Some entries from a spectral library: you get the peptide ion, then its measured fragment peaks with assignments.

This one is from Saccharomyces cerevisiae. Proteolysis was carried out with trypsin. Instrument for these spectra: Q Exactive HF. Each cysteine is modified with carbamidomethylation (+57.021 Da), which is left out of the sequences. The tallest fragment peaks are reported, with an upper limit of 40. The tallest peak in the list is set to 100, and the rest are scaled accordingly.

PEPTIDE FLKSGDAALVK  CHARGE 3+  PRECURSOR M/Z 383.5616
(84.082,37)(imm K-NH3)  (86.097,43)(imm L/I)  (100.112,4)  (120.081,100)(imm F)  (128.071,4)  (129.103,69)(y1-H2O)  (130.087,17)(y1-NH3)  (136.075,6)
(143.119,3)  (147.113,24)(y1)  (157.134,4)(int AL-CO)  (171.114,2)  (175.120,4)  (185.129,5)(int AL)  (185.165,16)(int LV-CO)  (199.181,10)
(205.102,3)  (213.137,2)  (213.161,6)(int LV)  (233.165,10)(a2)  (236.176,2)  (242.186,5)(int LK)  (246.181,13)(y2)  (256.166,2)(int AAL)
(261.158,2)(b2)  (312.168,4)  (331.125,2)(int SGDA)  (359.266,6)(y3)  (388.182,5)(int KSGD)  (402.164,6)  (427.198,2)  (430.302,7)(y4)
(455.335,2)  (459.219,2)  (501.342,4)(y5)  (515.243,5)  (530.252,3)  (540.279,7)  (643.337,2)  (760.419,14)(y8)
How sure: confident